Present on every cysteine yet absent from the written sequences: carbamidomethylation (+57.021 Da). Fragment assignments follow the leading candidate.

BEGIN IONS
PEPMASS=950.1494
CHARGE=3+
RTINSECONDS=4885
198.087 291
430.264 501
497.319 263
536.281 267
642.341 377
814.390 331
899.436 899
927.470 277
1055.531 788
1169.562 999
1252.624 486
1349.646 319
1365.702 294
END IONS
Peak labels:
899.436 → y8
1055.531 → y10
1169.562 → y11
497.319 → b5
1252.624 → b11
1365.702 → b12
536.281 → b10-H2O(2+)
Shortlist:
1. RIAVGTFENTYINTVNGVTYSSNTVK, uncertain, 60%
2. something unlisted, uncertain, 40%

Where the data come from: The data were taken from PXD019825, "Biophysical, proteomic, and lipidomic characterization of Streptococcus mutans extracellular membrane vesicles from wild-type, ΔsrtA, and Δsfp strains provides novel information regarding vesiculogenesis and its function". Sampled organism(s): Streptococcus mutans serotype C. Experimental condition: material: cytoplasmic membrane; medium: Terleckyj defined medium; genotype: srtA deletion. Peptides were generated by digestion with trypsin. MS instrument: Q Exactive HF.